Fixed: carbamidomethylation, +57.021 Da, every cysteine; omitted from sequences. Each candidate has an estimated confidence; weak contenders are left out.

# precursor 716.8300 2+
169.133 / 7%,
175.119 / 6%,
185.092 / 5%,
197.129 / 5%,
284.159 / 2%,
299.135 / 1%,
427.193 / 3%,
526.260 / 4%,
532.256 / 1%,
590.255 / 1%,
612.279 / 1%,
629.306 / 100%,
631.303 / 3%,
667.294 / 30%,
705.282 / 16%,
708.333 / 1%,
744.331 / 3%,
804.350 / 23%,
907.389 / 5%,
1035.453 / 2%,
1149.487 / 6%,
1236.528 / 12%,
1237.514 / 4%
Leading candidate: VPSGGQYDPPMER, 99%
Monoisotopic mass: 1431.6453 Da; Mass error: +0.1 ppm; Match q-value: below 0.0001; Species: Nezara viridula; Neutral mass: 1431.645 Da
Annotation:
  169.133 a2+
  175.119 y1+
  185.092 int(PS)
  197.129 b2+
  284.159 b3+
  299.135 int(PSGG)
  427.193 int(PSGGQ)
  526.260 b6+
  532.256 y4+
  590.255 int(PSGGQY)
  612.279 y5-NH3+
  629.306 y5+
  667.294 y12++
  744.331 y6+
  804.350 b8+
  907.389 y7+
  1035.453 y8+
  1149.487 y10+
  1236.528 y11+

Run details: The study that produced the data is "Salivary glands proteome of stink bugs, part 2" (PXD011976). The sample was prepared from Nezara viridula. Experimental condition: material: salivary glands; sex and stage: mature female; extract: soluble protein extract, trypsin digest. The digest was prepared with trypsin. The measurements were made on Q Exactive Plus.